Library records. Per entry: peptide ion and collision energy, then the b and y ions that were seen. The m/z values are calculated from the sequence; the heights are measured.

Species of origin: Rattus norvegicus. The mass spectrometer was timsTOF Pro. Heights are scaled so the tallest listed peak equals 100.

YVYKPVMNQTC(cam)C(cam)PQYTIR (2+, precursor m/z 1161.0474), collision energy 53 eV
• 288.203	100.00 "y2"
• 552.314	63.43 "y4"
• 554.297	69.87 "b4"
• 777.425	61.28 "y6"
• 937.456	64.50 "y7"
• 1097.487	50.54 "y8"

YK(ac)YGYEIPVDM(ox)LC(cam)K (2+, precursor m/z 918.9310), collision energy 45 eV
• 307.143	51.17 "y2"
• 334.176	99.41 "b2"
• 497.239	54.00 "b3"
• 554.261	44.26 "b4"
• 567.263	26.44 "y4"
• 682.290	54.00 "y5"
• 717.324	38.50 "b5"
• 781.358	37.94 "y6"
• 846.367	37.35 "b6"
• 878.411	100.00 "y7"
• 959.451	71.24 "b7"
• 991.495	42.53 "y8"
• 1056.504	32.18 "b8"
• 1120.538	21.26 "y9"
• 1155.572	23.56 "b9"
• 1283.601	28.15 "y10"
• 1340.622	37.94 "y11"
• 1503.686	54.00 "y12"

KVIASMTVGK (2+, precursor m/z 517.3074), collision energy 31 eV
• 303.203	35.30 "y3"
• 404.250	43.70 "y4"
• 499.324	46.22 "b5"
• 535.291	100.00 "y5"
• 622.323	37.82 "y6"
• 630.364	46.22 "b6"
• 693.360	92.43 "y7"
• 731.412	67.24 "b7"
• 806.444	66.41 "y8"
• 830.480	21.85 "b8"
• 887.502	7.56 "b9"
• 905.512	42.85 "y9"

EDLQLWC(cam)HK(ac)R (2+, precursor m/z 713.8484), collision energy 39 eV
• 245.077	23.79 "b2"
• 345.224	36.79 "y2"
• 358.161	31.23 "b3"
• 482.283	27.51 "y3"
• 486.219	23.43 "b4"
• 599.304	15.25 "b5"
• 642.314	47.95 "y4"
• 785.383	20.07 "b6"
• 828.393	100.00 "y5"
• 941.477	27.88 "y6"
• 1069.536	22.68 "y7"
• 1082.472	3.34 "b8"
• 1182.620	10.78 "y8"

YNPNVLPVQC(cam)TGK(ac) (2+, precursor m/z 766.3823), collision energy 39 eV
• 246.145	19.09 "y2"
• 278.114	10.38 "b2"
• 347.193	20.75 "y3"
• 375.166	7.68 "b3"
• 489.209	20.54 "b4"
• 507.223	9.75 "y4"
• 588.278	20.13 "b5"
• 635.282	53.96 "y5"
• 701.362	29.05 "b6"
• 734.350	9.13 "y6"
• 798.414	15.77 "b7"
• 831.403	100.00 "y7"
• 897.483	13.70 "b8"
• 944.487	28.83 "y8"
• 1025.542	1.87 "b9"
• 1043.555	4.77 "y9"
• 1157.598	17.64 "y10"
• 1254.651	11.00 "y11"
• 1286.620	4.98 "b11"
• 1343.641	5.60 "b12"

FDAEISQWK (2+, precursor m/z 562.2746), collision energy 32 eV
• 263.103	100.00 "b2"
• 333.192	53.96 "y2"
• 461.251	15.78 "y3"
• 463.182	53.96 "b4"
• 548.283	66.46 "y4"
• 576.266	33.54 "b5"
• 661.367	33.54 "y5"
• 790.409	5.92 "y6"
• 861.446	64.45 "y7"
• 976.473	69.73 "y8"

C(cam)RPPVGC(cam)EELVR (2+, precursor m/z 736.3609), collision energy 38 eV
• 387.271	90.19 "y3"
• 516.314	18.03 "y4"
• 667.334	100.00 "b6"
• 956.408	49.17 "b8"
• 1155.583	80.32 "y10"
• 1198.534	81.98 "b10"
• 1297.603	14.76 "b11"

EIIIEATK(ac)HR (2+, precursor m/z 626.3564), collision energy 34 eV
• 243.134	22.41 "b2"
• 312.178	23.25 "y2"
• 356.218	22.13 "b3"
• 469.302	22.97 "b4"
• 482.283	19.60 "y3"
• 583.331	23.25 "y4"
• 598.345	26.05 "b5"
• 654.368	57.42 "y5"
• 669.382	13.72 "b6"
• 770.429	7.84 "b7"
• 783.411	100.00 "y6"
• 896.495	39.77 "y7"
• 1009.579	11.77 "y8"
• 1077.594	20.73 "b9"

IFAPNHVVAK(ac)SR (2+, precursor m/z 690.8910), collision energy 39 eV
• 261.160	77.93 "b2"
• 332.197	40.50 "b3"
• 429.250	28.83 "b4"
• 432.257	33.74 "y3"
• 503.294	79.74 "y4"
• 543.293	52.15 "b5"
• 602.362	91.41 "y5"
• 680.352	33.74 "b6"
• 701.430	91.41 "y6"
• 779.420	26.39 "b7"
• 838.489	60.11 "y7"
• 878.488	25.15 "b8"
• 949.525	27.00 "b9"
• 952.532	32.52 "y8"
• 1049.585	100.00 "y9"
• 1120.622	36.82 "y10"
• 1267.691	35.57 "y11"

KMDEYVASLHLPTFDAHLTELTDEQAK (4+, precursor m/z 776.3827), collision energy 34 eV
• 375.170	24.02 "b3"
• 475.251	35.72 "y4"
• 587.782	85.06 "b10^2"
• 644.324	100.00 "b11^2"
• 678.344	57.81 "y12^2"
• 691.326	44.17 "y6"
• 766.344	20.13 "b6"
• 874.422	37.67 "b15^2"
• 908.442	46.75 "y16^2"
• 909.940	68.16 "b16^2"
• 924.413	25.98 "b8"
• 933.452	30.52 "y8"
• 964.984	40.26 "y17^2"
• 1034.500	41.55 "y9"
• 1037.497	27.93 "b9"
• 1379.157	32.47 "b24^2"

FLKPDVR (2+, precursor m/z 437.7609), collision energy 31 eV
• 274.187	79.25 "y2"
• 389.214	22.16 "y3"
• 486.267	100.00 "y4"
• 601.334	12.19 "b5"
• 614.362	47.09 "y5"
• 700.403	8.03 "b6"
• 727.446	24.66 "y6"

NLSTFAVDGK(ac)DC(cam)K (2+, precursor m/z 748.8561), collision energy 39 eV
• 228.134	20.08 "b2"
• 307.143	55.52 "y2"
• 315.166	37.01 "b3"
• 422.170	31.49 "y3"
• 563.282	27.17 "b5"
• 592.276	26.78 "y4"
• 634.320	50.39 "b6"
• 649.297	47.24 "y5"
• 733.388	18.12 "b7"
• 764.324	45.68 "y6"
• 848.415	22.84 "b8"
• 863.393	57.47 "y7"
• 934.430	100.00 "y8"
• 1075.542	19.69 "b10"
• 1081.498	20.47 "y9"
• 1182.546	23.23 "y10"
• 1269.578	26.37 "y11"